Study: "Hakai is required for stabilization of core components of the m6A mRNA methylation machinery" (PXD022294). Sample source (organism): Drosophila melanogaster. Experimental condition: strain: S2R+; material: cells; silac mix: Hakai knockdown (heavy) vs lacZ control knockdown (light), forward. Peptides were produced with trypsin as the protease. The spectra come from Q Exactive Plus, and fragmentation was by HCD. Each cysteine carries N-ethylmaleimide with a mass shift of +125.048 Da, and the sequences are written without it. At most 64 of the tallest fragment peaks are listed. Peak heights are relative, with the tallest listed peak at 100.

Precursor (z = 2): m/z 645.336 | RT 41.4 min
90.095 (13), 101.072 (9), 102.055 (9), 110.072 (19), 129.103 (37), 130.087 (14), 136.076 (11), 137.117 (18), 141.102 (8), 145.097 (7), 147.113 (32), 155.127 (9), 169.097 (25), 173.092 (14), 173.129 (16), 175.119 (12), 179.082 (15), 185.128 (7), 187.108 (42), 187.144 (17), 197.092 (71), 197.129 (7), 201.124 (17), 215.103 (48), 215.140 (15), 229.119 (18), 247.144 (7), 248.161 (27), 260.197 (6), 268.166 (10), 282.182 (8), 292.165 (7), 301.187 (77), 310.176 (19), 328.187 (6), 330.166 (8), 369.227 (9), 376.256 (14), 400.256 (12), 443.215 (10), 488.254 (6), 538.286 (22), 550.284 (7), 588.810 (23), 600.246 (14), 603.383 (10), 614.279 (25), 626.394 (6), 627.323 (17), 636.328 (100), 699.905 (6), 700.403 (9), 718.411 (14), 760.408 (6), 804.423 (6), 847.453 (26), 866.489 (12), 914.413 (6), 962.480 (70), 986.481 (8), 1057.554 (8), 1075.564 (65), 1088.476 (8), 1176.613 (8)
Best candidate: (ac)-ATLDEDNLKTK
Confidence: likely, 80%
Alternatives: none close
Observed mass: 1288.657 Da
Peak labels:
636.328	prec-H2O²⁺
197.092	b2-H2O
962.480	y8
1075.564	y9
215.103	b2
187.108	a2
129.103	y1-H2O
147.113	y1
248.161	y2
847.453	y7
588.810	y10²⁺
538.286	y9²⁺
310.176	b3-H2O
229.119	internal LD
187.144	internal TL-CO
201.124	internal LD-CO
215.140	internal TL
130.087	y1-NH3
718.411	y6
376.256	y3
443.215	b4
603.383	y5
102.055	imm E
700.403	y6-H2O
1057.554	y9-H2O
330.166	internal TLD
1176.613	y10
197.129	internal TL-H2O
914.413	b8
328.187	b3